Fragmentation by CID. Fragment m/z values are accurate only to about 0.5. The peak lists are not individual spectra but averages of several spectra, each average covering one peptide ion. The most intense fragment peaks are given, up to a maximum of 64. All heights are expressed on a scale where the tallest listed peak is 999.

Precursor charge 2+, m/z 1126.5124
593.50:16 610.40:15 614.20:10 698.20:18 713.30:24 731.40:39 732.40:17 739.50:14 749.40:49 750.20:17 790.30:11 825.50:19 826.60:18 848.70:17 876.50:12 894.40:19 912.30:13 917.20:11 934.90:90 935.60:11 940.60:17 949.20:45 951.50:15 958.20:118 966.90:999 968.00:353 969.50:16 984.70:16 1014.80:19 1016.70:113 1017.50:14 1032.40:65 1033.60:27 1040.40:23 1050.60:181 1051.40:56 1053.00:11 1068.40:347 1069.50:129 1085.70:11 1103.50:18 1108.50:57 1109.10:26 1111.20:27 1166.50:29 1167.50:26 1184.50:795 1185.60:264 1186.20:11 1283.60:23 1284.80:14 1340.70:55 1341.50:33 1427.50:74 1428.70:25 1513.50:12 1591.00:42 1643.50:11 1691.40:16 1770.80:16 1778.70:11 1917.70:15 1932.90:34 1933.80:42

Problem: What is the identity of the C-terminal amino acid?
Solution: K = lysine.

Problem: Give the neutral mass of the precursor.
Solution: 2251.010 Da, where the mass equals 2 times (m/z − 1.00728).

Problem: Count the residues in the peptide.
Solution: Peptide length = 21 residues.

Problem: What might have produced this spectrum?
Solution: GYVPGSTYSGVPM[+15.9949]NSEQFTSK
Chance of being right: 0.99
Alternatives: none

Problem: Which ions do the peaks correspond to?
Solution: 958.20 y18-H2O²⁺; 966.90 y18²⁺; 1016.70 y19²⁺; 1040.40 a11; 1050.60 b11-H2O; 1051.40 b11-H2O isotope; 1068.40 b11; 1166.50 y10-H2O; 1184.50 y10; 1185.60 y10 isotope; 1283.60 y11; 1340.70 y12; 1341.50 y12 isotope; 1427.50 y13; 1428.70 y13 isotope; 1932.90 y18; 1933.80 y18 isotope

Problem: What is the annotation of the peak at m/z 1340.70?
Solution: At m/z 1340.70 the ion is y12, which denotes the last 12 residues (GVPMNSEQFTSK), charge 1+.

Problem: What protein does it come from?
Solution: Uncharacterized protein C4F10.09c (SPAC4F10.09c, O36021), residues 662 to 682.

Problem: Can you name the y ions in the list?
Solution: y10, y11, y12, y13, y18 and y19.

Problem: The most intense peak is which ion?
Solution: At m/z 966.90: y18²⁺, corresponding to the last 18 residues (PGSTYSGVPMNSEQFTSK), charge 2+.